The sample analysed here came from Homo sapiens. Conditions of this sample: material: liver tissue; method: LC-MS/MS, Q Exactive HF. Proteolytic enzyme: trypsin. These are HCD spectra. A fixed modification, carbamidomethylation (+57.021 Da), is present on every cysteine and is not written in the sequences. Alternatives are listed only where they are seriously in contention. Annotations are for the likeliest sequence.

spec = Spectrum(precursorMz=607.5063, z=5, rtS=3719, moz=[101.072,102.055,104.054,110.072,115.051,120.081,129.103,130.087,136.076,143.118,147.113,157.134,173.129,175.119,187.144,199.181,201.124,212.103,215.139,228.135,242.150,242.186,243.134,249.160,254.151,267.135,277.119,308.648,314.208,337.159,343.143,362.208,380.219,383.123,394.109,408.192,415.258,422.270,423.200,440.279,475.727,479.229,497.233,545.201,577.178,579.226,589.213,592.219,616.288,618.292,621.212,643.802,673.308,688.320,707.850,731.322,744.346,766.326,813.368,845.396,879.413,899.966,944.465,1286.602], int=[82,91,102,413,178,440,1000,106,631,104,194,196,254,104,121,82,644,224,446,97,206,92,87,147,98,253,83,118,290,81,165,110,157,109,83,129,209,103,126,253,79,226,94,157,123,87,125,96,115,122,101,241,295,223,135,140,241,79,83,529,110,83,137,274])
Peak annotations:
* 102.055 = Imm-E
* 104.054 = Imm-M
* 110.072 = Imm-H
* 115.051 = b1
* 129.103 = y1-H2O
* 130.087 = y1-NH3
* 136.076 = Imm-Y
* 147.113 = y1
* 173.129 = int. VT-CO
* 187.144 = int. TL-CO
* 201.124 = int. VT
* 212.103 = int. PN
* 215.139 = int. TL
* 228.135 = b2
* 242.186 = int. LK
* 243.134 = int. LE
* 308.648 = y5²⁺
* 337.159 = y6²⁺
* 343.143 = int. PNM
* 408.192 = y3
* 423.200 = y8²⁺
* 479.229 = y4
* 497.233 = b8²⁺
* 616.288 = y5
* 618.292 = b10²⁺
* 643.802 = y12²⁺
* 673.308 = y6
* 688.320 = b12-H2O²⁺
* 707.850 = y13²⁺
* 731.322 = b6
* 744.346 = y7
* 813.368 = b7-NH3
* 845.396 = y8
* 899.966 = y17²⁺
* 944.465 = y9
* 1286.602 = y12
ID: [Carbamyl]-ALNDHHVYLEGTLLKPNMVTAGHACTK
Assignment confidence: 99%
Could also be: none
Elemental formula: C131H209N39O40S2
Calculated mass: 3032.4960 Da
Explained intensity: 67%
Protein: Fructose-bisphosphate aldolase B (ALDOB, P05062)
Residues: 216-242
Protein's organism: Homo sapiens
Neutral mass: 3032.495 Da